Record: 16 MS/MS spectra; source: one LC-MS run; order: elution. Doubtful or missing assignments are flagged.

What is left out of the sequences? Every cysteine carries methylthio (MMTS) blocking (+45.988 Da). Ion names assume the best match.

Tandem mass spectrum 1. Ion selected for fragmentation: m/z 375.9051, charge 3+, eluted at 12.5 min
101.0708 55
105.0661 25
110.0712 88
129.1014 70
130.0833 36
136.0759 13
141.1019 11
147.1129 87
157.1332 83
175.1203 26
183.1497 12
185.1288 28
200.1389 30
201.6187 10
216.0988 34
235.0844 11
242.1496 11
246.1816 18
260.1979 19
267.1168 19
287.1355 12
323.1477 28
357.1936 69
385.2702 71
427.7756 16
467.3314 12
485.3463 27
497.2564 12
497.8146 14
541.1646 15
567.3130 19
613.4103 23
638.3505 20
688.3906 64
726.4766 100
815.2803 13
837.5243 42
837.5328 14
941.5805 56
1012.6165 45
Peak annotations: 147.1129 -> y1 +K | 260.1979 -> y2 +I | 485.3463 -> y4 +KP | 613.4103 -> y5 +Q | 427.7756 -> y7 2+ +QL | 941.5805 -> y8 +S | 1012.6165 -> y9 +A | 185.1288 -> b2 +LA | 129.1014 -> y1-H2O | 467.3314 -> y4-H2O | 837.5243 -> y7-NH3 | 157.1332 -> a2 | 287.1355 -> internal-ASQ | 101.0708 -> imm. Q
Peptide matches:
- LASQLQKPIK	99%
Bonds covered: 7 of 9

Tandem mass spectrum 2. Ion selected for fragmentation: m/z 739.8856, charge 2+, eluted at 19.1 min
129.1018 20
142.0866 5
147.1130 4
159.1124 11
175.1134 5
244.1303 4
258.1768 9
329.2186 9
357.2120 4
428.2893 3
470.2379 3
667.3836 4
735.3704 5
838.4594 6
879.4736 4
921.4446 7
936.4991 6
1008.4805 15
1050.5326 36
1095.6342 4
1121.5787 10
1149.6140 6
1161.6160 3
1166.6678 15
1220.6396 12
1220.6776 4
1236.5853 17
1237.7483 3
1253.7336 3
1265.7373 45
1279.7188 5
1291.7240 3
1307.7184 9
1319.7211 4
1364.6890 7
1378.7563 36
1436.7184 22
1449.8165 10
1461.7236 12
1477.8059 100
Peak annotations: 735.3704 -> y6 | 921.4446 -> y7 +W | 1008.4805 -> y8 +S | 1121.5787 -> y9 +I | 1236.5853 -> y10 +D | 1364.6890 -> y11 +K | 357.2120 -> b3 +IKD | 329.2186 -> a3
Peptide matches:
- IKDISWTEDSKR at M+1	99%
Bonds covered: 6 of 11

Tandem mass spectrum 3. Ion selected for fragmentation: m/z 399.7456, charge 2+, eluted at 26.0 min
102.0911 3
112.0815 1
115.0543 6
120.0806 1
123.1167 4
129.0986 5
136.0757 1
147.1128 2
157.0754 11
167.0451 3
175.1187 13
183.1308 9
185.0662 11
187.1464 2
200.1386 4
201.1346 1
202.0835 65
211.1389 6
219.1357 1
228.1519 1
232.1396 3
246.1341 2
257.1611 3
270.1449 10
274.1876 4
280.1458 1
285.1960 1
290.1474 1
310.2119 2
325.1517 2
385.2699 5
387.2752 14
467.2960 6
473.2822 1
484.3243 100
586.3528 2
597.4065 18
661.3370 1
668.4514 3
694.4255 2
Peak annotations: 175.1187 -> y1 +R | 274.1876 -> y2 +V | 387.2752 -> y3 +I | 484.3243 -> y4 +P | 597.4065 -> y5 +L | 202.0835 -> b2 +SN | 257.1611 -> y2-NH3 | 467.2960 -> y4-NH3 | 694.4255 -> y6-NH3 | 310.2119 -> internal-PIV
Peptide matches:
- SNLPIVR	99%
Bonds covered: 5 of 6

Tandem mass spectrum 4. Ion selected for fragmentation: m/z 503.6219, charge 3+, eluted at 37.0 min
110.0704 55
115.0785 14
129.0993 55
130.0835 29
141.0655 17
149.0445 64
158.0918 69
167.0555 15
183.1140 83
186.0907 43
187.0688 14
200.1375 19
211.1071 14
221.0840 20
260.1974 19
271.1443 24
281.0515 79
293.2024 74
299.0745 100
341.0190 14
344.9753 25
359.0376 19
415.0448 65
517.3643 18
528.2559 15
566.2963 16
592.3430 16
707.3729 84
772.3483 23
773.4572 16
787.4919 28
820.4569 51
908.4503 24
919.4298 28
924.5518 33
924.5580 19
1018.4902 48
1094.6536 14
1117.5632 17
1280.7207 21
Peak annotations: 260.1974 -> y2 +LK | 787.4919 -> y7 | 924.5518 -> y8 +H | 1094.6536 -> y10 +AV | 1280.7207 -> y12 +DA | 211.1071 -> b2-NH3 | 566.2963 -> b6-H2O | 919.4298 -> b9-H2O | 1018.4902 -> b10-H2O | 1117.5632 -> b11-H2O | 200.1375 -> a2 | 110.0704 -> imm. H
Peptide matches:
- QVDAAVHSEVVLLK at M+1	90%
Bonds covered: 5 of 13

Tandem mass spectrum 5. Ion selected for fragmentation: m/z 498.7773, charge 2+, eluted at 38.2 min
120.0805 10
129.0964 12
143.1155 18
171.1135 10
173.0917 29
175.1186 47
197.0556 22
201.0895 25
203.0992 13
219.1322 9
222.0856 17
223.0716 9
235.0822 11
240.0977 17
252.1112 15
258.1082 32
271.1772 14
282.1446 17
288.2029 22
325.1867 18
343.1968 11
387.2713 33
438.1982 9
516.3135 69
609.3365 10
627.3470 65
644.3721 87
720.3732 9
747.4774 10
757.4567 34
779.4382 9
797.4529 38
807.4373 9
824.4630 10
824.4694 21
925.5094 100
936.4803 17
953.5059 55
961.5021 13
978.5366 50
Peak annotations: none made
Peptide matches: none found

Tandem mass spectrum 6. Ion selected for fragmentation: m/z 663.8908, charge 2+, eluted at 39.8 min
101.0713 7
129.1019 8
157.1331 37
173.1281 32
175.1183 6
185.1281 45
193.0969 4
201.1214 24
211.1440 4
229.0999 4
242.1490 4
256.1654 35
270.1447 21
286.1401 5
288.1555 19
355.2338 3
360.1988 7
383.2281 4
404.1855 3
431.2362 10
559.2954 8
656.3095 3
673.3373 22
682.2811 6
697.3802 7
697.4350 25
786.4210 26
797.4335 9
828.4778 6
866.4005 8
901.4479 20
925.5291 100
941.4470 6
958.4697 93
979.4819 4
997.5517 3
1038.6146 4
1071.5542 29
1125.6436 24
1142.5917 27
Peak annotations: 697.4350 -> y6 | 828.4778 -> y7 +M | 925.5291 -> y8 +P | 1038.6146 -> y9 +L | 1125.6436 -> y10 +S | 201.1214 -> b2 +TV | 288.1555 -> b3 +S | 129.1019 -> y1-H2O | 270.1447 -> b3-H2O | 383.2281 -> b4-H2O | 173.1281 -> a2
Peptide matches:
- TVSLPMPIRPSK at M+1	85%
Bonds covered: 5 of 11

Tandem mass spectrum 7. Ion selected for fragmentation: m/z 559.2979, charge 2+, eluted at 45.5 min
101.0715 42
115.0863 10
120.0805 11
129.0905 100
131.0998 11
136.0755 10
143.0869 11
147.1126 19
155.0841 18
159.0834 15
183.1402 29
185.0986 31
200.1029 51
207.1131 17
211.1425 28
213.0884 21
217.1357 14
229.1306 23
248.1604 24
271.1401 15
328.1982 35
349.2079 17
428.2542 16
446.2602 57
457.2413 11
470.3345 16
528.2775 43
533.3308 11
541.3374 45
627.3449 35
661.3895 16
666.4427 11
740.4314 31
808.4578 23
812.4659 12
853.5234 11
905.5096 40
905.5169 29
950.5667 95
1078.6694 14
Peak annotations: 147.1126 -> y1 +K | 533.3308 -> y5 | 661.3895 -> y6 +Q | 808.4578 -> y7 +F | 905.5096 -> y8 +P | 213.0884 -> b2 +PD | 101.0715 -> imm. Q | 120.0805 -> imm. F
Peptide matches:
- PDPFQSVSIK	90%
Bonds covered: 5 of 9

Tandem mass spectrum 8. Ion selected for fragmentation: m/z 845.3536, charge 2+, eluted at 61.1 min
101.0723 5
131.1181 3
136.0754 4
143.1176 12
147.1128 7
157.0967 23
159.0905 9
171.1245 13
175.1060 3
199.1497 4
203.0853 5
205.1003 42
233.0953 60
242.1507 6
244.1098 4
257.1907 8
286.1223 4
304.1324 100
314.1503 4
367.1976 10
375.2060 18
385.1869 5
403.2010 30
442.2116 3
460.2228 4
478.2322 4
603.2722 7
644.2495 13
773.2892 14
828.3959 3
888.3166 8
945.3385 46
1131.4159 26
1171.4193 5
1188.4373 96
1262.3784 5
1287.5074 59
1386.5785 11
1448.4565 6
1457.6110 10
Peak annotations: 147.1128 -> y1 +K | 367.1976 -> y3 +GY | 644.2495 -> y5 +CQ | 773.2892 -> y6 +E | 888.3166 -> y7 +D | 945.3385 -> y8 +G | 1131.4159 -> y9 +W | 1188.4373 -> y10 +G | 1287.5074 -> y11 +V | 1386.5785 -> y12 +V | 203.0853 -> b2 +AM | 304.1324 -> b3 +T | 403.2010 -> b4 +V | 478.2322 -> y4-NH3 | 1171.4193 -> y10-NH3 | 286.1223 -> b3-H2O | 385.1869 -> b4-H2O | 375.2060 -> a4 | 157.0967 -> internal-VG | 205.1003 -> internal-MT-CO | 233.0953 -> internal-MT | 136.0754 -> imm. Y | 159.0905 -> imm. W
Peptide matches:
- AMTVVGWGDECQGYK	75%

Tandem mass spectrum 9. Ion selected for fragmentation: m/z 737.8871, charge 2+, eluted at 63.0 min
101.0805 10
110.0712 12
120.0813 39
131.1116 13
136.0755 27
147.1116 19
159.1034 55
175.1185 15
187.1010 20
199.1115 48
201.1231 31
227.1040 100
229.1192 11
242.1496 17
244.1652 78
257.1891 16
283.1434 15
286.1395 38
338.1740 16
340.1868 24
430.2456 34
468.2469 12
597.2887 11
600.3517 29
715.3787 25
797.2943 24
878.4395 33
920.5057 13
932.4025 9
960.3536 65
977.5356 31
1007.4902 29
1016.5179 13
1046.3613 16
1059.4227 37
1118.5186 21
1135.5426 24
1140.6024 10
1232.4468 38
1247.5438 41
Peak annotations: 147.1116 -> y1 +K | 920.5057 -> y8 | 977.5356 -> y9 +G | 1140.6024 -> y10 +Y | 120.0813 -> imm. F | 136.0755 -> imm. Y
Peptide matches:
- SVFYGPDFITVTK at M+1	70%

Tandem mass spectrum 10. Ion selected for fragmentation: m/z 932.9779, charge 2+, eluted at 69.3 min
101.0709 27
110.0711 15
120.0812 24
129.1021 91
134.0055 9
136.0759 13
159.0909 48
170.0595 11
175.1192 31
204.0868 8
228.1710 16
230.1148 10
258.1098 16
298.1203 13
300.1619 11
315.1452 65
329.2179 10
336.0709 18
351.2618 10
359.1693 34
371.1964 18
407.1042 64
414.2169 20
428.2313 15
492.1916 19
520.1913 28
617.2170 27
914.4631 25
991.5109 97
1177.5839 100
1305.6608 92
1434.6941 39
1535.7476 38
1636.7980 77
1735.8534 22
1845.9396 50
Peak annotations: 175.1192 -> y1 +R | 991.5109 -> y8 | 1177.5839 -> y9 +W | 1305.6608 -> y10 +Q | 1434.6941 -> y11 +E | 1535.7476 -> y12 +T | 1636.7980 -> y13 +T | 1735.8534 -> y14 +V | 228.1710 -> b2 +KV | 329.2179 -> b3 +T | 230.1148 -> internal-EQ-CO | 258.1098 -> internal-EQ | 315.1452 -> internal-QW | 371.1964 -> internal-LEQ | 101.0709 -> imm. Q | 159.0909 -> imm. W
Peptide matches:
- KVTTEQWAMLEQMIR at M+1	99%
Bonds covered: 8 of 14

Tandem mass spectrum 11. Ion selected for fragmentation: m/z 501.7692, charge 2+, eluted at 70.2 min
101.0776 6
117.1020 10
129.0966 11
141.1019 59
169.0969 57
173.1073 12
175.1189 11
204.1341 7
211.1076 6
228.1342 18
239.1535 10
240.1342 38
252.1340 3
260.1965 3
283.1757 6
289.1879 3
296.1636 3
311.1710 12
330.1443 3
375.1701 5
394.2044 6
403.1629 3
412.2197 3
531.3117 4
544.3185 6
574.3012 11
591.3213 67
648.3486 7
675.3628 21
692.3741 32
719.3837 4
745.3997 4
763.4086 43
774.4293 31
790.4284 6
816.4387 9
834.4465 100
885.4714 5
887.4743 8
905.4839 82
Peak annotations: 175.1189 -> y1 +R | 591.3213 -> y5 | 296.1636 -> y5 2+ | 692.3741 -> y6 +T | 763.4086 -> y7 +A | 834.4465 -> y8 +A | 905.4839 -> y9 +A | 169.0969 -> b2 +PA | 240.1342 -> b3 +A | 311.1710 -> b4 +A | 412.2197 -> b5 +T | 574.3012 -> y5-NH3 | 745.3997 -> y7-H2O | 816.4387 -> y8-H2O | 887.4743 -> y9-H2O | 394.2044 -> b5-H2O | 141.1019 -> a2 | 283.1757 -> a4
Peptide matches:
- PAAATPTAFR	99%
Bonds covered: 6 of 9

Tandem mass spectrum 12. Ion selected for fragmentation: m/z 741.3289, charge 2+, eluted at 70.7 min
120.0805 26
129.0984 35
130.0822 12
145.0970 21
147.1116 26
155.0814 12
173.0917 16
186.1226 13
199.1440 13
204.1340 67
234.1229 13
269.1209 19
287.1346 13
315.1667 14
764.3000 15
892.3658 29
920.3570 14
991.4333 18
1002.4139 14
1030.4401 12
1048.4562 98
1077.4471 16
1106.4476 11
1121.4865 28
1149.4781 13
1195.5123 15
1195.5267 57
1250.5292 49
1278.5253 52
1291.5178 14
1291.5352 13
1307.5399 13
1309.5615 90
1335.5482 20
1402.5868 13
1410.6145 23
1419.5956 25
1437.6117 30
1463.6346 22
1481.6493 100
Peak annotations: none made
Peptide matches: unknown

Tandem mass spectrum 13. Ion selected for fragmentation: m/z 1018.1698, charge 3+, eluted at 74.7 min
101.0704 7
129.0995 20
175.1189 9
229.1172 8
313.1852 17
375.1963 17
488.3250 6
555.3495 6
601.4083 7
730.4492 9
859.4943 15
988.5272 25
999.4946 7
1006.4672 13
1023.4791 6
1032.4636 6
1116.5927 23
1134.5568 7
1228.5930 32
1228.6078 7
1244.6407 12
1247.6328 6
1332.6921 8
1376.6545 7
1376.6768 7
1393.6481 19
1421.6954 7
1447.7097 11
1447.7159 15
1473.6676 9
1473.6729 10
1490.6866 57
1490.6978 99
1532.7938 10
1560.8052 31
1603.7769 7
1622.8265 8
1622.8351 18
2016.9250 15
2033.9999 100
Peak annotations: 175.1189 -> y1 +R | 488.3250 -> y4 +LSL | 601.4083 -> y5 +L | 730.4492 -> y6 +E | 859.4943 -> y7 +E | 988.5272 -> y8 +E | 1116.5927 -> y9 +Q | 1244.6407 -> y10 +Q | 1393.6481 -> y11 +C | 1490.6978 -> y12 +P | 1603.7769 -> y13 +L | 229.1172 -> b2 +ID | 1006.4672 -> b8 | 1134.5568 -> b9 +K | 1247.6328 -> b10 +L | 1376.6768 -> b11 +E | 1447.7159 -> b12 +A | 1560.8052 -> b13 +L | 1473.6729 -> y12-NH3 | 1023.4791 -> b17-NH3 2+ | 101.0704 -> imm. Q
Peptide matches:
- IDMKEQNFKLEALPCQQEEELLSLR at M+2	99%
Bonds covered: 16 of 24

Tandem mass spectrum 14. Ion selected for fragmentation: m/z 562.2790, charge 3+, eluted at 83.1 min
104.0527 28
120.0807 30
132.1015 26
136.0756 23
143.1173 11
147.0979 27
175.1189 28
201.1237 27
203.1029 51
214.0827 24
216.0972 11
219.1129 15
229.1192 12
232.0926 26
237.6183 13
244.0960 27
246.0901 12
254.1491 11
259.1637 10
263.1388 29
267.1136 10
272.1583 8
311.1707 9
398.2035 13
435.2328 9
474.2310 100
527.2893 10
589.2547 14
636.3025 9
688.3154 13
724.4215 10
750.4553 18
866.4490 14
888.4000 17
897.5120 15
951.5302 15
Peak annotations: 175.1189 -> y1 +R | 474.2310 -> y4 +PSD | 237.6183 -> y4 2+ | 589.2547 -> y5 +D | 688.3154 -> y6 +V | 888.4000 -> y8 +EA | 254.1491 -> internal-LSA-H2O | 272.1583 -> internal-LSA | 104.0527 -> imm. M | 136.0756 -> imm. Y
Peptide matches:
- YM(ox)LSALVEAVDPSDR at M+3	90%
Bonds covered: 5 of 14

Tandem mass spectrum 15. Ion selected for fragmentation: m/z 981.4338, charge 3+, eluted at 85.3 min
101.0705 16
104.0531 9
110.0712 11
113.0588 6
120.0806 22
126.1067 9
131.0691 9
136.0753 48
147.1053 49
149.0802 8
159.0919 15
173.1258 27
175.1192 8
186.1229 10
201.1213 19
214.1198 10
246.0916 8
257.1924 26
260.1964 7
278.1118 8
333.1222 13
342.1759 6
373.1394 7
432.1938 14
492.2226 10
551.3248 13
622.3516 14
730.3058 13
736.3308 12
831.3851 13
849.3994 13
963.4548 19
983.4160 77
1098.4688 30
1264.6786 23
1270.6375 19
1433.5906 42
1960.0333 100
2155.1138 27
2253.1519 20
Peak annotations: 260.1964 -> y2 +IK | 551.3248 -> y5 +SGF | 622.3516 -> y6 +A | 983.4160 -> y9 +PCD | 492.2226 -> y9 2+ | 1098.4688 -> y10 +D | 1433.5906 -> y13 +GDY | 201.1213 -> b2 +SL | 849.3994 -> b7 | 831.3851 -> b7-H2O | 173.1258 -> a2 | 186.1229 -> internal-NV-CO | 214.1198 -> internal-NV | 246.0916 -> internal-MN | 278.1118 -> internal-YN | 333.1222 -> internal-SMN | 342.1759 -> internal-NVQ | 432.1938 -> internal-VSMN | 101.0705 -> imm. Q | 104.0531 -> imm. M | 120.0806 -> imm. F | 136.0753 -> imm. Y
Peptide matches:
- SLYNEELVSMNVQGDYDPCDASGFIK at M+2	85%
Bonds covered: 8 of 25

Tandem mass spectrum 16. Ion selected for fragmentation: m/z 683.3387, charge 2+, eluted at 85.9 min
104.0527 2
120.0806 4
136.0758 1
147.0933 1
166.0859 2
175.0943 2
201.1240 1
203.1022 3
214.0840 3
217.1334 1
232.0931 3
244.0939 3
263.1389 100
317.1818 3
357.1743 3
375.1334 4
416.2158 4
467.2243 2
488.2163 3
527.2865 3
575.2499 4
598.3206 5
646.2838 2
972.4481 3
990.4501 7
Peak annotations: 166.0859 -> y1 +F | 263.1389 -> y2 +P | 232.0931 -> b3 +SSG | 416.2158 -> b5 +LA | 990.4501 -> b10 | 214.0840 -> b3-H2O | 598.3206 -> b7-H2O | 972.4481 -> b10-H2O | 201.1240 -> internal-SI | 244.0939 -> internal-NE | 357.1743 -> internal-NEI | 375.1334 -> internal-MNE | 488.2163 -> internal-IMNE | 104.0527 -> imm. M | 120.0806 -> imm. F
Peptide matches:
- SSGLASIMNEIPF	90%
Bonds covered: 5 of 12

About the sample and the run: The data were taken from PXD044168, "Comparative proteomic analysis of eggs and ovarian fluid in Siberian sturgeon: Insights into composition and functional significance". This sample is of Acipenser baerii origin. Comparative proteomic study of eggs and ovarian fluid collected from the same five hormonally stimulated Siberian sturgeon females in the spawning season. The aim was to characterise the protein composition of both materials and identify differentially abundant proteins and their functions. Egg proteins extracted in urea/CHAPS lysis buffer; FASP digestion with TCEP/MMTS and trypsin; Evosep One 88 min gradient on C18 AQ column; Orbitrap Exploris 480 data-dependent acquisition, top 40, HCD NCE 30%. The digesting enzyme was trypsin. Run on Orbitrap Exploris 480.